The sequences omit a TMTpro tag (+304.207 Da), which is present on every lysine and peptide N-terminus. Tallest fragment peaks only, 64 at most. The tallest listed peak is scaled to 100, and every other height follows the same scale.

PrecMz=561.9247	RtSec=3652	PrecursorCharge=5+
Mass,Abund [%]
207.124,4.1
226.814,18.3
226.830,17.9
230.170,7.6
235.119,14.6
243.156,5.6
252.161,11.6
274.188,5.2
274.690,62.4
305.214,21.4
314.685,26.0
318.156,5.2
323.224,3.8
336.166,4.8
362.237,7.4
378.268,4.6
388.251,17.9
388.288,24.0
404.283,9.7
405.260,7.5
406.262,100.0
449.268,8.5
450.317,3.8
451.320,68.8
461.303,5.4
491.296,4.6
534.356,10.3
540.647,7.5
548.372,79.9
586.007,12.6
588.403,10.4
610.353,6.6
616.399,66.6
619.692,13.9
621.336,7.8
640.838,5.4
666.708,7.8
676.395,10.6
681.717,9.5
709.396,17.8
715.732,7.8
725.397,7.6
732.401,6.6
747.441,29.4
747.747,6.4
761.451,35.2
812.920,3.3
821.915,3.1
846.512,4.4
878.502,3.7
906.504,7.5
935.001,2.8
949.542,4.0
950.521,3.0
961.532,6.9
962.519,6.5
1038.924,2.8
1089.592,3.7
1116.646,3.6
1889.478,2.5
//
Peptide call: TPIMVNEKPHTWTNPK - very strong, 99%
Molecular formula: C109[13C]21H208N26[15N]6O33S; Intensity explained: 64%; Bonds covered: 11 of 15; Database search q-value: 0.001; From protein: Lipoprotein (Bd3070, Q6MIS8); Location: 159-174; Taxon: Bdellovibrio bacteriovorus; Observed mass: 2804.587 Da; Order taken from the database: P2-I3, N6-E7, P9-H10, T13-N14
Ion assignments: y1 (451.320), y2 (548.372), y2 2+ (274.690), y5 (949.542), b1 (406.262), b3 (616.399), b4 (747.441), b5 (846.512), b7 (1089.592), b8 2+ (761.451), b10 2+ (878.502), b10 3+ (586.007), b11 3+ (619.692), b12 3+ (681.717), a1 (378.268), a3 (588.403), internal PH-CO (207.124), internal PH (235.119), internal PHT-H2O (318.156), internal PHT (336.166), internal NEK (676.395), tag ion (305.214)

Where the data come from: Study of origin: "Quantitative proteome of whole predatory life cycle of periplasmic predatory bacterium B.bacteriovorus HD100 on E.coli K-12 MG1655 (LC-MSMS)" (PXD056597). The biological material was derived from Bdellovibrio bacteriovorus HD100. Digestion protease: trypsin. What were the spectra measured on? Orbitrap Fusion Lumos.